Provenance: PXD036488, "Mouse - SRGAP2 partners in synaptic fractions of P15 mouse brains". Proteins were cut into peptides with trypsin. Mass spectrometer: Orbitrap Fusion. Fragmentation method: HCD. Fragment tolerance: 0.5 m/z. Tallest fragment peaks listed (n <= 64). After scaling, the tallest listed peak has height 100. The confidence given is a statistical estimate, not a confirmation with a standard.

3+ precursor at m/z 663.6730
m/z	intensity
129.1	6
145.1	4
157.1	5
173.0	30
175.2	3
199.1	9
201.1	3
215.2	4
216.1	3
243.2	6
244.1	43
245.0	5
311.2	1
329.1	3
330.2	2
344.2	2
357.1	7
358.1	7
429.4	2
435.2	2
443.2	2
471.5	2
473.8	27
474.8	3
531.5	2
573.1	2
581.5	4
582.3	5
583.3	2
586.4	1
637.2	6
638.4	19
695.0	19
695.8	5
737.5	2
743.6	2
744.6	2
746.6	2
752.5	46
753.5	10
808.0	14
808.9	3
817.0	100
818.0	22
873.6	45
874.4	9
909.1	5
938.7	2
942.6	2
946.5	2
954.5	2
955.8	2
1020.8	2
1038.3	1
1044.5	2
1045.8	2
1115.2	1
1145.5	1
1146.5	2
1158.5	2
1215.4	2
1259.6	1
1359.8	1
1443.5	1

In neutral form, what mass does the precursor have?
M = (m/z − 1.00728) × 3 = 1987.997 Da.

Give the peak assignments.
- y1, 175.2
- y3, 435.2
- y7++, 473.8
- y10++, 638.4
- y11++, 695.0
- y12++, 752.5
- y13++, 817.0
- y14++, 873.6
- y15++, 909.1
- b2, 173.0
- b3, 244.1
- b4, 357.1
- y1-H2O, 157.1
- y13-H2O++, 808.0
- a2, 145.1
- a4, 329.1

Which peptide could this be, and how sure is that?
DGAIEDIITDLRNQPYR (prob. 0.99)